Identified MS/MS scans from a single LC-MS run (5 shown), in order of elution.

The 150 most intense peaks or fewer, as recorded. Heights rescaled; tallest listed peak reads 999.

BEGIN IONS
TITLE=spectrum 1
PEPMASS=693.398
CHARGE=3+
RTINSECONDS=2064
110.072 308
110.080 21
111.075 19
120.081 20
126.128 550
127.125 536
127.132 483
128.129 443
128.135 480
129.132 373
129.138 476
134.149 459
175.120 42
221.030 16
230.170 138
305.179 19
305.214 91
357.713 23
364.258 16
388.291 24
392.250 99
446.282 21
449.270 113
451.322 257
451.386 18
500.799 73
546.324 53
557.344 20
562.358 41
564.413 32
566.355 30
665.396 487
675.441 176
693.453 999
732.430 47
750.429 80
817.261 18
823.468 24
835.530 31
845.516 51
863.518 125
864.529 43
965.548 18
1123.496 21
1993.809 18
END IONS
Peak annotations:
451.322  y1
566.355  y2
823.468  y4
965.548  y6
392.250  b1
449.270  b2
562.358  b3
750.429  b5
863.518  b6
500.799  b7++
557.344  b8++
732.430  b5-H2O
845.516  b6-H2O
364.258  a1
835.530  a6
110.072  Imm-H
305.214  tag ion
126.128  tag reporter
127.125  tag reporter
127.132  tag reporter
128.129  tag reporter
128.135  tag reporter
129.132  tag reporter
129.138  tag reporter
134.149  tag reporter
111.075  Imm-H M+1
864.529  b6 M+1
Hits:
* [TMTpro]-SGLTSLHLAAQEDK[TMTpro] [99%]
Monoisotopic mass: 2077.1665 Da | Backbone bonds with an ion: 10 of 13 | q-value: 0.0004 | Neutral mass: 2077.172 Da

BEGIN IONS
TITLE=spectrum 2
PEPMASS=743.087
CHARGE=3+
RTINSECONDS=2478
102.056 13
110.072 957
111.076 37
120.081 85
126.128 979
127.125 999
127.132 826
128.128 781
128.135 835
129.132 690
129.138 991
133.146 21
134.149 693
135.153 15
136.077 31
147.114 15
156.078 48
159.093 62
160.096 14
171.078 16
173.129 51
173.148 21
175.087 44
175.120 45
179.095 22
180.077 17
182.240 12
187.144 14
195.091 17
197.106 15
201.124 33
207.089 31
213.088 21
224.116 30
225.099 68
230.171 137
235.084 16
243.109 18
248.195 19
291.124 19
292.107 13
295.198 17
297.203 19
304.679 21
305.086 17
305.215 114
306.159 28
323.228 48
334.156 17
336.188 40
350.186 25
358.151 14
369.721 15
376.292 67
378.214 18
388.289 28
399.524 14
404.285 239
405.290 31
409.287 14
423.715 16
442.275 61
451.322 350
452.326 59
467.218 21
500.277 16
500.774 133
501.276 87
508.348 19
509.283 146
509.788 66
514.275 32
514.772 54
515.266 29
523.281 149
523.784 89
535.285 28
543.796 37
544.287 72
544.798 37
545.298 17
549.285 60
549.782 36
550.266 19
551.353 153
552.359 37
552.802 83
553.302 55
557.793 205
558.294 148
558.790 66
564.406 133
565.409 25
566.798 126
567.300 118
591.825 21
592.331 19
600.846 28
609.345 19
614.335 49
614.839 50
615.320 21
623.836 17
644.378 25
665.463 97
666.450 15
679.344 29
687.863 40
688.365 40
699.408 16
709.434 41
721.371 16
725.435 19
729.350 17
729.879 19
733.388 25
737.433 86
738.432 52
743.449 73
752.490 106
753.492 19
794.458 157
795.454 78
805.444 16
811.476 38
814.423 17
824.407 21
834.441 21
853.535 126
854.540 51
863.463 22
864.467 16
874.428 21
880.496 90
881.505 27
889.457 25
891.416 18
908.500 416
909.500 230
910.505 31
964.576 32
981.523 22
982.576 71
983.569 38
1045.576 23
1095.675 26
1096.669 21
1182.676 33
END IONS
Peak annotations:
451.322  y1
564.406  y2
665.463  y3
752.490  y4
853.535  y5
982.576  y6
1095.675  y7
404.285  b1
551.353  b2
737.433  b3
794.458  b4
908.500  b5
523.281  b6++
566.798  b7++
687.863  b9++
964.576  y6-H2O
514.275  b6-H2O++
514.772  b6-NH3++
557.793  b7-H2O++
614.335  b8-H2O++
679.344  b9-NH3++
729.879  b10-NH3++
376.292  a1
709.434  a3
173.129  int. SL-CO
197.106  int. HS-CO
201.124  int. SL
207.089  int. HS-H2O
225.099  int. HS
306.159  int. FW-CO
334.156  int. FW
358.151  int. WGN
102.056  Imm-E
110.072  Imm-H
120.081  Imm-F
159.093  Imm-W
305.215  tag ion
126.128  tag reporter
127.125  tag reporter
127.132  tag reporter
128.128  tag reporter
128.135  tag reporter
129.132  tag reporter
129.138  tag reporter
133.146  tag reporter
134.149  tag reporter
135.153  tag reporter
111.076  Imm-H M+1
160.096  Imm-W M+1
405.290  b1 M+1
452.326  y1 M+1
523.784  b6++ M+1
552.359  b2 M+1
558.294  b7-H2O++ M+1
565.409  y2 M+1
567.300  b7++ M+1
614.839  b8-H2O++ M+1
688.365  b9++ M+1
738.432  b3 M+1
753.492  y4 M+1
795.454  b4 M+1
854.540  y5 M+1
909.500  b5 M+1
910.505  b5 M+2
1096.669  y7 M+1
Hits:
* [TMTpro]-VFWGNHSLETSTIK[TMTpro] [99%]
Monoisotopic mass: 2226.2294 Da | Backbone bonds with an ion: 13 of 13 | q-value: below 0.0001 | Neutral mass: 2226.239 Da

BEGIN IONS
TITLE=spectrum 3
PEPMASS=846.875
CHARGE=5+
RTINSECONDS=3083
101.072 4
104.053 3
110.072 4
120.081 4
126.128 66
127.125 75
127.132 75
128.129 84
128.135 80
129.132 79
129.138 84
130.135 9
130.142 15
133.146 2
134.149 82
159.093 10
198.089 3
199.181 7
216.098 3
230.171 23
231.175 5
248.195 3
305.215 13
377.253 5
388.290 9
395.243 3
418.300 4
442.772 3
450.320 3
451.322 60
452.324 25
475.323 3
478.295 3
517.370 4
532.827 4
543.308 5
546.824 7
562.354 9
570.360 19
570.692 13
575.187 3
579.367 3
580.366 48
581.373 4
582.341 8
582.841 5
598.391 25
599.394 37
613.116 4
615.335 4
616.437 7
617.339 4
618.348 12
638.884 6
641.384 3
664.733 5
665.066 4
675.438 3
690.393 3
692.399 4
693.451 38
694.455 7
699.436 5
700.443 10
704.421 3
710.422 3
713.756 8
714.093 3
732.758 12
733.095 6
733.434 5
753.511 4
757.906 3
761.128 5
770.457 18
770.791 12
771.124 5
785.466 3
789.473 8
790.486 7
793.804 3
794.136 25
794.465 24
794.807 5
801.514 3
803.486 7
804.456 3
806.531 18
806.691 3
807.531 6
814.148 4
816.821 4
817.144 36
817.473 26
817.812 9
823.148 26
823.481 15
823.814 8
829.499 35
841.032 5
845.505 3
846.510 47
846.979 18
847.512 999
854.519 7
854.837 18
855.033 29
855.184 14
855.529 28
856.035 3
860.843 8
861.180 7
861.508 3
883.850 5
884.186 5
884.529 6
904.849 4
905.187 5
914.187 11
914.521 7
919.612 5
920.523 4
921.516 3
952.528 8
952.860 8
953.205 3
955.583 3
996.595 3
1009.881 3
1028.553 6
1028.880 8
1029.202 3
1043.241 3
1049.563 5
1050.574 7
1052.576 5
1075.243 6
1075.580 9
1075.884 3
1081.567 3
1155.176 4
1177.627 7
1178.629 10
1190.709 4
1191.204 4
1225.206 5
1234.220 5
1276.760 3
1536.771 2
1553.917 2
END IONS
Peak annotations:
451.322  y1
580.366  y2
693.451  y3
806.531  y4
919.612  y5
418.300  b1
517.370  b2
616.437  b3
377.253  b4++
442.772  b5++
955.583  b6
478.295  b6++
546.824  b7++
582.341  b8++
1276.760  b9
638.884  b9++
855.033  b10++
570.360  b10+++
996.595  b13++
664.733  b13+++
713.756  b14+++
732.758  b15+++
1155.176  b16++
770.457  b16+++
1190.709  b17++
794.136  b17+++
1234.220  b18++
823.148  b18+++
860.843  b19+++
914.187  b20+++
562.354  y2-H2O
675.438  y3-H2O
952.528  y17-H2O++
1225.206  b18-H2O++
198.089  int. GAS-H2O
216.098  int. GAS
104.053  Imm-M
110.072  Imm-H
120.081  Imm-F
305.215  tag ion
126.128  tag reporter
127.125  tag reporter
127.132  tag reporter
128.129  tag reporter
128.135  tag reporter
129.132  tag reporter
129.138  tag reporter
130.135  tag reporter
130.142  tag reporter
133.146  tag reporter
134.149  tag reporter
452.324  y1 M+1
570.692  b10+++ M+1
581.373  y2 M+1
582.841  b8++ M+1
665.066  b13+++ M+1
694.455  y3 M+1
714.093  b14+++ M+1
733.095  b15+++ M+1
733.434  b15+++ M+2
770.791  b16+++ M+1
771.124  b16+++ M+2
794.465  b17+++ M+1
807.531  y4 M+1
823.481  b18+++ M+1
823.814  b18+++ M+2
855.529  b10++ M+1
856.035  b10++ M+2
861.180  b19+++ M+1
861.508  b19+++ M+2
914.521  b20+++ M+1
1191.204  b17++ M+1
Hits:
* [TMTpro]-IVVHMAHALK[TMTpro]PGEFGLASIC[Carbamidomethyl]NGGGGASALLIEK[TMTpro] [90%]
Monoisotopic mass: 4229.3639 Da | Backbone bonds with an ion: 23 of 32 | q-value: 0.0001 | Neutral mass: 4229.339 Da

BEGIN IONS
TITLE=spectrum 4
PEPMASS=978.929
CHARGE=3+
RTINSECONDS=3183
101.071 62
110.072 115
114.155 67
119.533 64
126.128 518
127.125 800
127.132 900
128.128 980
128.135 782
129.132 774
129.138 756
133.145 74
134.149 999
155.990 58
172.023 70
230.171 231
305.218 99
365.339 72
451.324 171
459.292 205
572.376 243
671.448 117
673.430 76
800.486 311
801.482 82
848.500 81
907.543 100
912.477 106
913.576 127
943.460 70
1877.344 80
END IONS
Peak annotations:
451.324  y1
907.543  y5
459.292  b2
572.376  b3
671.448  b4
800.486  b5
913.576  b6
305.218  tag ion
126.128  tag reporter
127.125  tag reporter
127.132  tag reporter
128.128  tag reporter
128.135  tag reporter
129.132  tag reporter
129.138  tag reporter
133.145  tag reporter
134.149  tag reporter
801.482  b5 M+1
Hits:
* [TMTpro]-PGIVELPTLEELK[TMTpro]VEEVK[TMTpro] [90%]
Monoisotopic mass: 2933.7511 Da | Backbone bonds with an ion: 7 of 17 | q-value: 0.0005 | Neutral mass: 2933.765 Da

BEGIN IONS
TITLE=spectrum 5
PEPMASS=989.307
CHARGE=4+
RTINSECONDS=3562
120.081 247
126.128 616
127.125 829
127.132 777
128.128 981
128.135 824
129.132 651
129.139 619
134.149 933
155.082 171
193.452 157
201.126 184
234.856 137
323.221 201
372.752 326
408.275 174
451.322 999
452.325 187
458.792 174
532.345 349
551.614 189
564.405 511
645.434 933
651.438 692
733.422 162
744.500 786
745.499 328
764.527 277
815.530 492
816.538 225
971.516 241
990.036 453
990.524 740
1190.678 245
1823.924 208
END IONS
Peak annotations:
451.322  y1
564.405  y2
651.438  y3
764.527  y4
532.345  b2
645.434  b3
744.500  b4
815.530  b5
155.082  int. PG
201.126  int. VT
120.081  Imm-F
126.128  tag reporter
127.125  tag reporter
127.132  tag reporter
128.128  tag reporter
128.135  tag reporter
129.132  tag reporter
129.139  tag reporter
134.149  tag reporter
452.325  y1 M+1
745.499  b4 M+1
816.538  b5 M+1
Hits:
* [TMTpro]-NILVATGSEVTPFPGITIDEDTIVSSTGALSLK[TMTpro] [90%]
Monoisotopic mass: 3953.1746 Da | Backbone bonds with an ion: 8 of 32 | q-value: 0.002 | Neutral mass: 3953.199 Da

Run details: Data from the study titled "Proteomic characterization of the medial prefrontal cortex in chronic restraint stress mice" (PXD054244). The sample material stems from Mus musculus. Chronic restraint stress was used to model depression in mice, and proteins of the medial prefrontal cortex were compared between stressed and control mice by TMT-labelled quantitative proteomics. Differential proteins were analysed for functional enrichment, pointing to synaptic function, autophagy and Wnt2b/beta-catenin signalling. Conditions of this sample: material: medial prefrontal cortex. Protein digestion was performed with trypsin. The mass spectrometer used for acquisition was Orbitrap Fusion Lumos.